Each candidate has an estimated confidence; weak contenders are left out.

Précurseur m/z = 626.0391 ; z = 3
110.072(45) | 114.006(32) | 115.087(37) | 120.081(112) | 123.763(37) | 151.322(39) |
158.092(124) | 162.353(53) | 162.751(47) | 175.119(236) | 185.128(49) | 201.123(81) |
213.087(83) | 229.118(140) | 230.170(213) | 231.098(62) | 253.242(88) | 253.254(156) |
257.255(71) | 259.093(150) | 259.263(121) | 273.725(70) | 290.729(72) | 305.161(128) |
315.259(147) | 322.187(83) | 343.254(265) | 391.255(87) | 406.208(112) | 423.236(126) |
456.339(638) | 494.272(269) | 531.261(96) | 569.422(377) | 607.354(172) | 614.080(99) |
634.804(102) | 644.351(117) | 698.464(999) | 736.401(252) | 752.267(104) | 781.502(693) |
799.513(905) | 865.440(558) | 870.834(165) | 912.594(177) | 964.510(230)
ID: (+229.16)-ILLETIVEEIATFR
Probability: 0.99
Modified residues: a TMT 6/10/11-plex tag on the N-terminus
Calculated mass: 1875.0920 Da
Matched intensity: 82%
From protein: Insulin-degrading enzyme-like 1 (KIW84_032490, A0A9D4XV03)
Protein positions: 595-608
Assignments:
120.081 F immonium
158.092 y1-NH3
175.119 y1
185.128 internal-IA
201.123 internal-VE-CO
213.087 internal-ET-H2O
229.118 internal-VE
230.170 whole tag
231.098 internal-ET
259.093 internal-EE
305.161 y2-NH3
315.259 a1
322.187 y2
343.254 b1
406.208 y3-NH3
423.236 y3
456.339 b2
494.272 y4
569.422 b3
607.354 y5
698.464 b4
736.401 y6
781.502 b5-H2O
799.513 b5
865.440 y7
912.594 b6
964.510 y8

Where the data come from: The biological material was derived from Lathyrus oleraceus subsp. oleraceus. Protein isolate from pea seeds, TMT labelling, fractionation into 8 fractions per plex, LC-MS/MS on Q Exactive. Sample conditions: material: seed protein isolate. Peptides were generated by digestion with trypsin. Analysis was carried out on Q Exactive.